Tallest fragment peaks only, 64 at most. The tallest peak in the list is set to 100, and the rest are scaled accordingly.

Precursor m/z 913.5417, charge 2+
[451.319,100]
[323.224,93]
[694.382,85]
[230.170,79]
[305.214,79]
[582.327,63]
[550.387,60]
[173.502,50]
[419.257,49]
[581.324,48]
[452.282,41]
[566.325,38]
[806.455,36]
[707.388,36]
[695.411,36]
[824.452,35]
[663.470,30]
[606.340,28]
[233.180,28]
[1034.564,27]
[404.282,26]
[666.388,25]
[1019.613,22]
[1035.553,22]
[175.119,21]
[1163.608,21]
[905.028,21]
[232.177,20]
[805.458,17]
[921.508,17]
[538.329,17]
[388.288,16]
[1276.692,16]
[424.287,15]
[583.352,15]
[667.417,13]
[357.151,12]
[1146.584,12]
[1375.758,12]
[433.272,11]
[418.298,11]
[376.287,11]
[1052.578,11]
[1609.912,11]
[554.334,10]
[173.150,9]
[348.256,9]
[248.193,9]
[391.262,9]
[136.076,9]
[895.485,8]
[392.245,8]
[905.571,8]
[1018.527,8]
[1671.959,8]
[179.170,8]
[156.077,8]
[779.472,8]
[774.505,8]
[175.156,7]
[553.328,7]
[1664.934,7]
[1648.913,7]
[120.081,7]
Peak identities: 451.32 = y1 | 550.39 = y2 | 663.47 = y3 | 905.57 = y5 | 1019.61 = y6 | 419.26 = b1 | 566.33 = b2 | 694.38 = b3 | 921.51 = b5 | 1035.55 = b6 | 1163.61 = b7 | 1276.69 = b8 | 1375.76 = b9 | 774.51 = y4-NH3 | 1018.53 = b6-NH3 | 1146.58 = b7-NH3 | 391.26 = a1 | 538.33 = a2 | 666.39 = a3 | 905.03 = prec-NH3^2 | 357.15 = internal-NNQ | 120.08 = Imm-F | 305.21 = cleaved tag
Putative peptide: [TMTpro]-NFQINNQIVK[TMTpro]
Reliability: 99%
Elemental formula: C70[13C]14H138N18[15N]4O22
Monoisotopic mass: 1825.0707 Da
Precursor mass error: -1.0 ppm
Intensity explained: 42%
Bond coverage: 9 of 9
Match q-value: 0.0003
Residues the ladder does not order: none

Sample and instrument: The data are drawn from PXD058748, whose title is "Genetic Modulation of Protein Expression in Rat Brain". Origin (species): Rattus norvegicus. Recorded for this sample: material: whole brain. Protease used: trypsin. The mass spectrometer used was Orbitrap Fusion, with HCD as the fragmentation method.